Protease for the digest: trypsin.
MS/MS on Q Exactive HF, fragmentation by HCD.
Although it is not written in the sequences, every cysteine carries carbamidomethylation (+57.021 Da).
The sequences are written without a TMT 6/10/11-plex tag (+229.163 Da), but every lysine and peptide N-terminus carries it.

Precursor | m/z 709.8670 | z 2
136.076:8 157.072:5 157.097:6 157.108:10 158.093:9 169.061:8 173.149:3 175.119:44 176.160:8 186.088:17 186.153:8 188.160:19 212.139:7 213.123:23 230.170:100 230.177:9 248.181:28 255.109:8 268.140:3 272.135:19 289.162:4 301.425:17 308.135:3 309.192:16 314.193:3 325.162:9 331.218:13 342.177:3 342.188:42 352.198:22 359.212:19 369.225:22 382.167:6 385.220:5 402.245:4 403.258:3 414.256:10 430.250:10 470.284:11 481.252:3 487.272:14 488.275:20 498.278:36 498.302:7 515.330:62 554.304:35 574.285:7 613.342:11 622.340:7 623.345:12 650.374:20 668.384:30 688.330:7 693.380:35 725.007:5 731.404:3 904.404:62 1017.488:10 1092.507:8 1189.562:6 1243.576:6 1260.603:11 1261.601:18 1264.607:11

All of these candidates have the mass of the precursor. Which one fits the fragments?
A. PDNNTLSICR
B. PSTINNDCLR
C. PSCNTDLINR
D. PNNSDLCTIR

(C)
b and y ions matched in the spectrum: 2 for A, 3 for B, 11 for C and 2 for D.

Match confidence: almost certain, 99%
Ion assignments: y1-18 at 157.108, y1-17 at 158.093, y1 at 175.119, tag ion at 230.170, y2-17 at 272.135, y2 at 289.162, y3-17 at 385.220, y3 at 402.245, b2 at 414.256, y4-17 at 498.302, y4 at 515.330, b3 at 574.285, b4 at 688.330, y6 at 731.404, b6 at 904.404, b7 at 1017.488, y9 at 1092.507